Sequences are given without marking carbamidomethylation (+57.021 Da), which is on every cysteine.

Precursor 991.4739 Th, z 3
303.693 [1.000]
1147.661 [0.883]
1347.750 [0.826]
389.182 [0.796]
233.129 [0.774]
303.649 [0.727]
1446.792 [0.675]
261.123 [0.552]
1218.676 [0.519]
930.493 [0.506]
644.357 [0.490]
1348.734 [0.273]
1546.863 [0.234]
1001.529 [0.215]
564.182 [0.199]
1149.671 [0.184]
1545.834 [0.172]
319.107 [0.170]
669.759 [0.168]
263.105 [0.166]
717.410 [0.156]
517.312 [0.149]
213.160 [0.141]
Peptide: FDNGM[Oxidation]ICATENSAVVEAPIYKEWLAK (tentative)
Fragment ions:
303.693 [1.000] (?)
1147.661 [0.883] (y9)
1347.750 [0.826] (y11)
389.182 [0.796] (?)
233.129 [0.774] (?)
303.649 [0.727] (?)
1446.792 [0.675] (y12)
261.123 [0.552] (?)
1218.676 [0.519] (y10)
930.493 [0.506] (?)
644.357 [0.490] (?)
1348.734 [0.273] (?)
1546.863 [0.234] (?)
1001.529 [0.215] (?)
564.182 [0.199] (b5-NH3)
1149.671 [0.184] (?)
1545.834 [0.172] (?)
319.107 [0.170] (int. NGM[Oxidation])
669.759 [0.168] (?)
263.105 [0.166] (b2)
717.410 [0.156] (?)
517.312 [0.149] (y4)
213.160 [0.141] (?)

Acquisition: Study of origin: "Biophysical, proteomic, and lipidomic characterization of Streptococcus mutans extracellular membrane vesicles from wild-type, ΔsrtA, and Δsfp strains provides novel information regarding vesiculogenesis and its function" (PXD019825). Organism of origin: Streptococcus mutans serotype C. The sample: material: cytoplasmic membrane; medium: Terleckyj defined medium; genotype: wild type. Digested with trypsin. The peptides were measured on Q Exactive HF.